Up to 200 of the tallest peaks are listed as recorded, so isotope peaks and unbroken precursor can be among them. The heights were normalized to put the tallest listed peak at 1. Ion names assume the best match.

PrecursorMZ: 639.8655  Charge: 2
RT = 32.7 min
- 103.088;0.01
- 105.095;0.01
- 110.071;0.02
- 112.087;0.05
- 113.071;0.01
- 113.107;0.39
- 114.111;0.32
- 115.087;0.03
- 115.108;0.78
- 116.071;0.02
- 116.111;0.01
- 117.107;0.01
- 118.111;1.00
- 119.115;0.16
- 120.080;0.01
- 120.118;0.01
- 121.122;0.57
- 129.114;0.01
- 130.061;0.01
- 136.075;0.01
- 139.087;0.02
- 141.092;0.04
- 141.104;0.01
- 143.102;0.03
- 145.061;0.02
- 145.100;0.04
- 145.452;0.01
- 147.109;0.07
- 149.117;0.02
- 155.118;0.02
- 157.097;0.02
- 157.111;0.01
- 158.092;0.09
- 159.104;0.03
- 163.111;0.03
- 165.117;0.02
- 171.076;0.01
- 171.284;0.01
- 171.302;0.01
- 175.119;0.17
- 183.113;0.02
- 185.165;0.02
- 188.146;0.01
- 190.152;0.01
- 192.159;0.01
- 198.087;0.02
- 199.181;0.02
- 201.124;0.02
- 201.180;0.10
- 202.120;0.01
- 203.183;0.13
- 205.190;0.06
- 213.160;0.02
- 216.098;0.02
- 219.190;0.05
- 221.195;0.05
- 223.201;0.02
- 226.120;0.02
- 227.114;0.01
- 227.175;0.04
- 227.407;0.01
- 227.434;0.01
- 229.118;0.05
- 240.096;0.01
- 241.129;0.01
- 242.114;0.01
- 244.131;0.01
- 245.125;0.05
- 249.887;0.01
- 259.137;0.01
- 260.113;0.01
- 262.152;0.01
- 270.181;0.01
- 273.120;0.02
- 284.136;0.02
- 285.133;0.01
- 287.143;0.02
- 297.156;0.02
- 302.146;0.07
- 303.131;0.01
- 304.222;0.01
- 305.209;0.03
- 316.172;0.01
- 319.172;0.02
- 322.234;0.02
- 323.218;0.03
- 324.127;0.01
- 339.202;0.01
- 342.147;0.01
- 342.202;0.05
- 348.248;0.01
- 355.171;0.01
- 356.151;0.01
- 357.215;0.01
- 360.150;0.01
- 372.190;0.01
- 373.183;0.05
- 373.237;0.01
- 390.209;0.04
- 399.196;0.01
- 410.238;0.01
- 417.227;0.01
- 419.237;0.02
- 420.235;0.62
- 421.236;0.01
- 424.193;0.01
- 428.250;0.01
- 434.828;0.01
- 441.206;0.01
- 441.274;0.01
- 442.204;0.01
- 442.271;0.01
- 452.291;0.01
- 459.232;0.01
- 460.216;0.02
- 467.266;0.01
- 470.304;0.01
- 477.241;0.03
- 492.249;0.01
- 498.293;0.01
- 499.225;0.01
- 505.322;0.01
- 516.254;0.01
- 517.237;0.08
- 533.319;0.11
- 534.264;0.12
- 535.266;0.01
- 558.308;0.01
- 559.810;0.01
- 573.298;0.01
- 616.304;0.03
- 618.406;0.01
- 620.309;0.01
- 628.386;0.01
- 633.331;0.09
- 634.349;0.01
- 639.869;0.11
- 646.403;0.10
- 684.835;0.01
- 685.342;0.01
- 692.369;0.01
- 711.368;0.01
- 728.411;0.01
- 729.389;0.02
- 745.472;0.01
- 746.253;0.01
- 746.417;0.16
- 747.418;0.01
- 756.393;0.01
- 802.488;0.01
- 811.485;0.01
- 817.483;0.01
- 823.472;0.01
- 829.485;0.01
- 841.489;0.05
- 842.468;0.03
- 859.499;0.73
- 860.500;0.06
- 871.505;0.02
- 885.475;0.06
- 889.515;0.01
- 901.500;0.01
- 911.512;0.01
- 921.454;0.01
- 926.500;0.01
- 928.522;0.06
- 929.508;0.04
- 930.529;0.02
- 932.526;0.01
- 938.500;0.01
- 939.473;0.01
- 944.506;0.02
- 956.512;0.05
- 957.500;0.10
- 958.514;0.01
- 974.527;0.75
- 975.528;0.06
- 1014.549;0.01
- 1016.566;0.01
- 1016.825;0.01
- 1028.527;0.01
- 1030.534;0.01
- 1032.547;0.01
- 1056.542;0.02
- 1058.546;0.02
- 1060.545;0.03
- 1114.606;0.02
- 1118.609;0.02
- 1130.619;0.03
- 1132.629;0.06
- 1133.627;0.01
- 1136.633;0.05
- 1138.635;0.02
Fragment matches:
imm R-17 112.087
reporter ion 113.107
reporter ion 114.111
reporter ion 115.108
reporter ion 116.111
reporter ion 117.107
reporter ion 118.111
reporter ion 119.115
reporter ion 120.118
reporter ion 121.122
imm R 129.114
internal GS 145.061
internal VG 157.097
y1-17 158.092
y1 175.119
internal LV-28 185.165
internal GSA-18 198.087
internal IL-28 199.181
internal LV 213.160
internal GSA 216.098
internal VGS-18 226.120
internal IL 227.175
internal VGS 244.131
y2-17 245.125
y2 262.152
internal LVG 270.181
internal GSAG 273.120
y3-17 302.146
internal SAGS 303.131
y3 319.172
internal LVGS 357.215
y4-17 373.183
y4 390.209
b1 420.235
b1+i 421.236
y5-18 459.232
y5-17 460.216
y5 477.241
a2 505.322
y6-18 516.254
y6-17 517.237
b2 533.319
y6 534.264
y6+i 535.266
y7-17 616.304
a3 618.406
b3-18 628.386
y7 633.331
parent^2 639.869
b3 646.403
y8-18 728.411
y8-17 729.389
b4 745.472
y8 746.417
y8+i 747.418
b5 802.488
y9-18 841.489
y9-17 842.468
y9 859.499
y9+i 860.500
b6-18 871.505
b6 889.515
ID: [iTRAQ8plex]-N[Deamidated]ILVGSAGSR (confident)
PTMs: an iTRAQ 8-plex tag on the N-terminus and deamidation on N1; Formula: C47[13C]7H95N16[15N]O18; Theoretical neutral mass: 1277.7246 Da; Mass error: -6.4 ppm; Matched intensity: 67%; Order not shown by the fragments: none

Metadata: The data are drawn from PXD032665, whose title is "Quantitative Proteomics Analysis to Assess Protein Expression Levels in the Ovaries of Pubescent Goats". Biological source: Capra hircus. Conditions of this sample: strain: Anhui white goat; material: ovary; itraq mix: prepubertal and pubertal ovaries. For digestion, trypsin was used. Mass spectrometer used: Q Exactive HF.